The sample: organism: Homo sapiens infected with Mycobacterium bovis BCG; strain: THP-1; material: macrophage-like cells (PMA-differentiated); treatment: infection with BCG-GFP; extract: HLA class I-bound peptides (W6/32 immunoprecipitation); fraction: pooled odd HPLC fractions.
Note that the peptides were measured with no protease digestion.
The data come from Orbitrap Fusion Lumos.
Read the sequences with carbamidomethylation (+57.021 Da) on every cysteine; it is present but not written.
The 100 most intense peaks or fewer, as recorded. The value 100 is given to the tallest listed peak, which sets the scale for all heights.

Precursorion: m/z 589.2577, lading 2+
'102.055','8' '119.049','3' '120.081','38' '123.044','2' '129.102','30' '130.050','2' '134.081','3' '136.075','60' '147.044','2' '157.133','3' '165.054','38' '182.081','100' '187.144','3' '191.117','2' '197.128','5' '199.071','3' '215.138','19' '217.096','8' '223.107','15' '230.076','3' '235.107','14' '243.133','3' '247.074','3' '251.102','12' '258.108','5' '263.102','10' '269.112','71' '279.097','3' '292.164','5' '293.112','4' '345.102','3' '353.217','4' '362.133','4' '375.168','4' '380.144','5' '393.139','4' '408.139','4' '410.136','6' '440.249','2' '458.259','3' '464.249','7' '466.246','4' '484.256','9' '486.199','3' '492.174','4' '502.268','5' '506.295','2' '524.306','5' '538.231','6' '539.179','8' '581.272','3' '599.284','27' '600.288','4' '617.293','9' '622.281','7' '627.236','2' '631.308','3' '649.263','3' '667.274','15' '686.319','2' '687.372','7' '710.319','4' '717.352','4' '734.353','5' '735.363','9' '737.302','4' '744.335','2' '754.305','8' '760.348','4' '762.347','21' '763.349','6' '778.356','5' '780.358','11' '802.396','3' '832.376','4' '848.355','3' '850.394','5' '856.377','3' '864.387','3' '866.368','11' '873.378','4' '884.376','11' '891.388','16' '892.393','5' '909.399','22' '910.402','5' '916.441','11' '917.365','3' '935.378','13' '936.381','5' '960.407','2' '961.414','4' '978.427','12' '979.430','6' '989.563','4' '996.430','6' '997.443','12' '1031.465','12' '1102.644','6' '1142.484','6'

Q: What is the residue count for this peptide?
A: Residue count: 9.

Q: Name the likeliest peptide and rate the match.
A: ELKMDYESY 99%

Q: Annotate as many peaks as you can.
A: a1 = 102.055, imm(Y) = 136.075, y1 = 182.081, a2 = 215.138, b2 = 243.133, int MD = 247.074, y2-H2O = 251.102, y2 = 269.112, int DY = 279.097, int YE = 293.112, b3-H2O = 353.217, int KMD = 375.168, y3-H2O = 380.144, int DYE = 408.139, int MDY = 410.136, b4-H2O = 484.256, b4 = 502.268, int KMDY = 538.231, int MDYE = 539.179, b5-H2O = 599.284, b5-H2O 13C = 600.288, b5 = 617.293, b6-H2O = 762.347, b6-H2O 13C = 763.349, b6 = 780.358, b7-H2O = 891.388, b7-H2O 13C = 892.393, b7 = 909.399, b7 13C = 910.402, y7-H2O = 917.365, y7 = 935.378, y7 13C = 936.381, b8-H2O = 978.427, b8-H2O 13C = 979.430, b8 = 996.430

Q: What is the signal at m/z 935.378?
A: The peak at m/z 935.378 is the ion y7, which here means the last 7 residues (KMDYESY), charge 1+.

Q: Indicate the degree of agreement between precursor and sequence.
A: Calculated m/z 589.2577 implies an error of 0.0 ppm.

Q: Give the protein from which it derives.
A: Dynein axonemal intermediate chain 3 (DNAI3, Q8IWG1, Homo sapiens), residues 857 to 865.